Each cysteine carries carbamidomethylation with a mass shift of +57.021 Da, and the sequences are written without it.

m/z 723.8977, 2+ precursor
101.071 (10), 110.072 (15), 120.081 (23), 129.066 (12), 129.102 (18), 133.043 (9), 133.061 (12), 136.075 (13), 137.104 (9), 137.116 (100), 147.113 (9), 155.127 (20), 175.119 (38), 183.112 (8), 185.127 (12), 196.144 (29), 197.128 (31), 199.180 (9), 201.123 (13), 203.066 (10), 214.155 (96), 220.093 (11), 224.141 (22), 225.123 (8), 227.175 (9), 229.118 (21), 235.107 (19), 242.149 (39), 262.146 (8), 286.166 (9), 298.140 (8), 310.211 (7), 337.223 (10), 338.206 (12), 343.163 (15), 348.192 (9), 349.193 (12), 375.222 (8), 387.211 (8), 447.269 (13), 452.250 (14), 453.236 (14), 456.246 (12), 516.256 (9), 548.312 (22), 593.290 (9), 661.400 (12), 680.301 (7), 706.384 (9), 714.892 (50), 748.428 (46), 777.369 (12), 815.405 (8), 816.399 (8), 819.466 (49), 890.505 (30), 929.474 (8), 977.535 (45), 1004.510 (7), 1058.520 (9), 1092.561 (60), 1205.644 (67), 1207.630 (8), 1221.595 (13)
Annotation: 175.119 -> y1 +R | 447.269 -> y4 +GSK | 548.312 -> y5 +T | 661.400 -> y6 +L | 748.428 -> y7 +S | 819.466 -> y8 +A | 890.505 -> y9 +A | 977.535 -> y10 +S | 1092.561 -> y11 +D | 1205.644 -> y12 +L | 242.149 -> b2 +QI | 224.141 -> b2-H2O | 225.123 -> b2-NH3 | 337.223 -> b3-H2O | 338.206 -> b3-NH3 | 452.250 -> b4-H2O | 453.236 -> b4-NH3 | 101.071 -> a1 | 214.155 -> a2 | 714.892 -> p-H2O^2 | 183.112 -> SL-H2O internal | 199.180 -> IL-CO internal | 201.123 -> SL internal | 203.066 -> DS internal | 227.175 -> IL internal | 229.118 -> LD internal
Best candidate: QILDSAASLTGSKR - 99%
PTMs: none | Formula: C60H107N19O22 | Precursor mass error: -2.0 ppm | Share of listed intensity explained: 57% | Bonds covered: 10 of 13 | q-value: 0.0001 | Neutral mass: 1445.781 Da | Stretches of unproven order: Q1-I2, G11-K13

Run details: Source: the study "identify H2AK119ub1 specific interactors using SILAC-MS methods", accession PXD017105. Taxon: Homo sapiens. SILAC-labelled 293T nuclear extract; pull-down with biotinylated H2A or H2AK119ub1 mononucleosomes on streptavidin beads; light and heavy eluates combined, in-gel digested; nano-LC-MS/MS on Easy nLC 1000 with Q Exactive. Sample details: strain: HEK293T; material: nuclear extract pull-down; extract: mononucleosome pull-down, in-gel digest; bait: H2AK119ub1 mononucleosome and unmodified H2A mononucleosome mixed. The peptides come from proteins digested with trypsin. Instrument: Q Exactive; fragmentation: HCD.